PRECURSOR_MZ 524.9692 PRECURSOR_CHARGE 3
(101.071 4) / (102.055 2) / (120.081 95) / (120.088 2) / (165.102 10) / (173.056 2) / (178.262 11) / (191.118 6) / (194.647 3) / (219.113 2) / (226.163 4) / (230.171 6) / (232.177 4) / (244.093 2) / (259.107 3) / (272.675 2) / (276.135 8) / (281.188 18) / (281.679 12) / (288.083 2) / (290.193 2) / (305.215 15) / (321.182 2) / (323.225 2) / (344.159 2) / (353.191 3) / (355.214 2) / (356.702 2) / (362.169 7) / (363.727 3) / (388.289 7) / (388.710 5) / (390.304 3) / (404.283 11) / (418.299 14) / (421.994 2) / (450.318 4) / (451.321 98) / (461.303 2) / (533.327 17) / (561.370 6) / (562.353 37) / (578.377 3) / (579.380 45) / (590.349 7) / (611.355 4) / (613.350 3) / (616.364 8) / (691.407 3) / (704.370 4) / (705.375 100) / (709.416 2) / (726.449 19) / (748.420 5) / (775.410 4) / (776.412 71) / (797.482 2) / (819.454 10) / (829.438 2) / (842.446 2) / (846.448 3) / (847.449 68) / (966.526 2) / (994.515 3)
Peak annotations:
451.321 → y1
226.163 → y1++
579.380 → y2
290.193 → y2++
726.449 → y3
363.727 → y3++
797.482 → y4
418.299 → b1
533.327 → b2
590.349 → b3
705.375 → b4
776.412 → b5
847.449 → b6
994.515 → b7
561.370 → y2-H2O
281.679 → y2-NH3++
709.416 → y3-NH3
355.214 → y3-NH3++
966.526 → y6-NH3
829.438 → b6-H2O
390.304 → a1
562.353 → a3
748.420 → a5
819.454 → a6
173.056 → int. DG
191.118 → int. AF-CO
219.113 → int. AF
244.093 → int. GDA
276.135 → int. FQ
288.083 → int. DGD
101.071 → imm. Q
120.081 → imm. F
305.215 → cleaved tag
Top candidate: (+304.21)-LDGDAAFQK(+304.21)
Est. probability: 99%
Elemental formula: C58[13C]14H115N13[15N]4O21 | Precursor mass error: +3.4 ppm | From protein: Ankyrin-2 (Ank2, Q8C8R3) | Protein positions: 3803-3811 | Taxon: Mus musculus | Measured neutral mass: 1571.886 Da | Order not fixed by the main ion series: none

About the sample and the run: organism=Mus musculus. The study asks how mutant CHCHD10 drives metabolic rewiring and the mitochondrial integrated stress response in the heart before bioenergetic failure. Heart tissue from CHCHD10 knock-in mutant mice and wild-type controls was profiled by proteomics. Conditions of this sample: material: heart. The peptides come from proteins digested with trypsin. The instrument was Orbitrap Fusion Lumos, and the fragmentation method was HCD.